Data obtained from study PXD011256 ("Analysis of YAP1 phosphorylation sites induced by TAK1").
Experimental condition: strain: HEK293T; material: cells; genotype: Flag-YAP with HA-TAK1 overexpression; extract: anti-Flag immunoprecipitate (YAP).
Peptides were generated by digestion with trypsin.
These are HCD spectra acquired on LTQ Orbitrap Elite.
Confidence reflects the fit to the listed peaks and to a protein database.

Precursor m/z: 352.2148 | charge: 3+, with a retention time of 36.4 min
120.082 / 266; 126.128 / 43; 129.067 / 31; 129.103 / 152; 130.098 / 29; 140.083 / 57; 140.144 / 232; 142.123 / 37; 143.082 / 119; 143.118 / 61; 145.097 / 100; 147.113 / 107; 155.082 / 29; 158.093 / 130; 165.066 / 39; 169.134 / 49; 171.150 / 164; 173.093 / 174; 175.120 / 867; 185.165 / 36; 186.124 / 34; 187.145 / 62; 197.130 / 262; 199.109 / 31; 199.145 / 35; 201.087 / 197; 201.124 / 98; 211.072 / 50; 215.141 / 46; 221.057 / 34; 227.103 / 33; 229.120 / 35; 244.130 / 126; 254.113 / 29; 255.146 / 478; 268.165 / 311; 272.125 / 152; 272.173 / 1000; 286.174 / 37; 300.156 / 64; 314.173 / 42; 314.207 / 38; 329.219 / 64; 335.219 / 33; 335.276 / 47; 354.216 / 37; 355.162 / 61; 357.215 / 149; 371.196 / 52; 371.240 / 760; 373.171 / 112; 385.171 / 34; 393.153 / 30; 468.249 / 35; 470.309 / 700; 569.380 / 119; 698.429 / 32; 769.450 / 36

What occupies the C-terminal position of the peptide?
That is arginine (R).

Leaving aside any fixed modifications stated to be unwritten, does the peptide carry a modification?
No modifications to list.

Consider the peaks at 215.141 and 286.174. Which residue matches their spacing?
Gap: 71.033 | Match: alanine (A) | Residue mass: 71.037

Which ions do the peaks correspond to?
143.082 is internal AA, 145.097 is internal TA-CO, 155.082 is internal TA-H2O, 158.093 is y1-NH3, 171.150 is internal VV-CO, 173.093 is internal TA, 175.120 is y1, 186.124 is y3²⁺, 187.145 is a2, 197.130 is b2-H2O, 199.145 is internal VV, 201.087 is internal AE, 201.124 is internal EV-CO, 215.141 is b2, 229.120 is internal EV, 244.130 is internal TAA, 254.113 is internal AAE-H2O, 255.146 is y2-NH3, 268.165 is b3-H2O, 272.125 is internal AAE, 272.173 is y2, 286.174 is b3, 300.156 is internal AEV, 329.219 is a4, 354.216 is y3-NH3, 357.215 is b4, 371.196 is internal AAEV, 371.240 is y3, 373.171 is internal TAAE, 468.249 is b5-H2O, 470.309 is y4, 569.380 is y5, 698.429 is y6, 769.450 is y7

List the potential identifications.
- LTAAEVVVPR 0.99

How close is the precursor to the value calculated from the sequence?
Expected m/z 352.2134; deviation +4.1 ppm.